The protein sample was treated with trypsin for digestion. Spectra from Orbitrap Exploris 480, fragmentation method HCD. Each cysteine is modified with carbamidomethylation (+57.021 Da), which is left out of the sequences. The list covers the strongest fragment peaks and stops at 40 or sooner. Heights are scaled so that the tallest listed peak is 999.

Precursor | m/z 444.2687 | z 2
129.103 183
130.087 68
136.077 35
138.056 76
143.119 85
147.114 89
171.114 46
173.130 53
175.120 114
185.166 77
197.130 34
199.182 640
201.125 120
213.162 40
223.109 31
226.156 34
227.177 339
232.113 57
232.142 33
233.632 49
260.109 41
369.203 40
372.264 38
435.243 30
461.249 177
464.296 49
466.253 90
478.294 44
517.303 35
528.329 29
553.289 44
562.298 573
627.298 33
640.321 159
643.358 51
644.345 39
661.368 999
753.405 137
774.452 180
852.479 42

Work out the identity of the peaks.
y1 at 175.12, y4 at 461.25, y5 at 562.30, y6 at 661.37, y7 at 774.45, b2 at 227.18, y6-H2O at 643.36, y6-NH3 at 644.35, a2 at 199.18, int. VT-CO at 173.13, int. LV-CO at 185.17, int. VT at 201.13, int. LV at 213.16

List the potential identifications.
LLVTSQAR, probability 0.99

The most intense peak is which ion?
At m/z 661.368 the ion is y6, which denotes the last 6 residues (VTSQAR), charge 1+.

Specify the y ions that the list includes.
y1, y4, y5, y6 and y7.

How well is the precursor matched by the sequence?
The computed m/z is 444.2691; the error is therefore -0.9 ppm.

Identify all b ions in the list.
b2.